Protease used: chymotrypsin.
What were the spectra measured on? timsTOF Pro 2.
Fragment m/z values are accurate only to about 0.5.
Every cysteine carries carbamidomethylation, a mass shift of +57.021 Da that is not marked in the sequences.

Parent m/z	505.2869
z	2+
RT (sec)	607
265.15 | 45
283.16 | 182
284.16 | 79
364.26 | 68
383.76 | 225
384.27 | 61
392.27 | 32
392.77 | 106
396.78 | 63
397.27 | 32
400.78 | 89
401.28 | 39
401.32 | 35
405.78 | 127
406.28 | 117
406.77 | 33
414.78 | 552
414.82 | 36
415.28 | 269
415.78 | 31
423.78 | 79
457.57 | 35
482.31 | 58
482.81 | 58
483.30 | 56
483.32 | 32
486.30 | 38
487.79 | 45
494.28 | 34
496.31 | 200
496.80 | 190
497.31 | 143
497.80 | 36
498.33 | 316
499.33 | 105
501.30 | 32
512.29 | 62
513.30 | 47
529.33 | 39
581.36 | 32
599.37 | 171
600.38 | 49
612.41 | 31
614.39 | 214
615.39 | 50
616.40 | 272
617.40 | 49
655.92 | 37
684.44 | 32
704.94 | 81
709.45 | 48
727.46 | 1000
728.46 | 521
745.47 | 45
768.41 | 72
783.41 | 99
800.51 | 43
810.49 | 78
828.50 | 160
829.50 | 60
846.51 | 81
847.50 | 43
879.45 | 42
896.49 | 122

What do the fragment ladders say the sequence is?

Precursor at m/z 505.2869 and 2+, hence neutral mass 1008.559 Da.

Starting from water plus a proton (19.018), the y series reads from the C-terminus:
y2 283.16: +264.14 = a gap consistent with T + Y
y4 512.29: +229.13 = a gap consistent with D + N, or K/Q + T
y6 783.41: +271.12 = a gap consistent with D + R
y7 896.49: +113.08 = L/I
Going from the last y ion to the whole peptide (MH+): 113.08 = L/I

b series, N-terminal residue first, counted from a proton (1.007):
b(n) 498.33: +497.32 = a gap, left open
b(n) 599.37: +101.04 = T
b(n) 727.46: +128.09 = K/Q
b(n) 828.50: +101.04 = T
Delta (MH+ - H2O - last b): 163.06 = Y

Together the steps give LL[271.12]T(K/Q)TY, with each open stretch written as its mass. L stands for leucine or isoleucine, which have the same mass.

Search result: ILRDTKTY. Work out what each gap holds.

271.12 = RD (calculated 271.128)
Its calculated mass is 1008.560 Da, and the precursor gives 1008.559.

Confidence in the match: secure
Assigned peaks:
283.16	y2
512.29	y4
783.41	y6
896.49	y7
498.33	b4
599.37	b5
727.46	b6
828.50	b7
414.78	b7^2+
265.15	y2-H2O
494.28	y4-H2O
879.45	y7-NH3
581.36	b5-H2O
709.45	b6-H2O
810.49	b7-H2O
800.51	a7
496.31	precursor-H2O^2+
499.33	b4 isotope
600.38	b5 isotope
728.46	b6 isotope
829.50	b7 isotope